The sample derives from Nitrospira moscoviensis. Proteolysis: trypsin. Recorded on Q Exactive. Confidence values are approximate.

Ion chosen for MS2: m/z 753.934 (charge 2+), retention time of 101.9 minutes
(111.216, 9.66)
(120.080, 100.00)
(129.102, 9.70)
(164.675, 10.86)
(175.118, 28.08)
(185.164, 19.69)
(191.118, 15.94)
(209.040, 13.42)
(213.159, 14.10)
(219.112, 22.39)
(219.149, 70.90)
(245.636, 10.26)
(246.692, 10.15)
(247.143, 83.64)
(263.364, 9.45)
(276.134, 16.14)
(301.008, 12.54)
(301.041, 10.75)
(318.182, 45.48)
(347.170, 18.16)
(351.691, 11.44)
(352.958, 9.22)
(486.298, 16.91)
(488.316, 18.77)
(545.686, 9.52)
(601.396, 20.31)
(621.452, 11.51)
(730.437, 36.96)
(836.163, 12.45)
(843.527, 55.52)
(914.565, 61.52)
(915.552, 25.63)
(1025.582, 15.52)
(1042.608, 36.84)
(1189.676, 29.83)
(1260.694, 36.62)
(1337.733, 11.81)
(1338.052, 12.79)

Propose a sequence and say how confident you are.
VFAFQAIEISLLR, high

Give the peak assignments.
Imm-F: 120.080
y1: 175.118
internal FA-CO: 191.118
internal FA: 219.112
a2: 219.149
b2: 247.143
internal FQ: 276.134
b3: 318.182
internal AFQ: 347.170
y4: 488.316
y5: 601.396
y6: 730.437
y7: 843.527
y8: 914.565
y9-NH3: 1025.582
y9: 1042.608
y10: 1189.676

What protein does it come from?
Uncharacterized protein (NITMOv2_1720, A0A0K2GB17), residues 21 to 33.

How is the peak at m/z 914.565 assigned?
For m/z 914.565, the assignment is y8: the last 8 residues (AIEISLLR), charge 1+.